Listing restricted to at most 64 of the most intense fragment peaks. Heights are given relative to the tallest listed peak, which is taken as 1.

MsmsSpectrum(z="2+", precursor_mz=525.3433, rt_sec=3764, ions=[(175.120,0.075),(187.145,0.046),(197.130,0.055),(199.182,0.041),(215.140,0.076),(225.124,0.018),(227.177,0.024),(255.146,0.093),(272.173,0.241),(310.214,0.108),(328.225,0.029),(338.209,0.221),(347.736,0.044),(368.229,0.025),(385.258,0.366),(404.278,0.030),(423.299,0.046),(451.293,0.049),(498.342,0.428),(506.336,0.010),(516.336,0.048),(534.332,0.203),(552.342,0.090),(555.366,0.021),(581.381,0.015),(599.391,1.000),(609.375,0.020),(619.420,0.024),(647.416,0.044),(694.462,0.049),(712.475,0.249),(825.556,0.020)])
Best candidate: [-17.0265]-QLLLTILPR
Reliability: 99%
Calculated mass: 1048.6645 Da | Mass error: +7.2 ppm | Matched intensity: 98% | Cleavages seen: 7 of 8 | Protein: rRNA methyltransferase 1, mitochondrial (MRM1, Q6IN84) | Location: 272-280
Marked peaks: y1 175.12, int LT-28 187.15, a2 197.13, int LL-28 199.18, int LT 215.14, b2 225.12, int LL 227.18, y2-17 255.15, y2 272.17, a3 310.21, int LLT 328.23, b3 338.21, y6-18^2 347.74, y3-17 368.23, y3 385.26, y7-18^2 404.28, a4 423.30, b4 451.29, y4 498.34, precursor-18^2 516.34, b5-18 534.33, b5 552.34, y5-18 581.38, y5 599.39, b6-18 647.42, y6-18 694.46, y6 712.48, y7 825.56

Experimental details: Material from Homo sapiens was analysed. Which fragmentation method? HCD.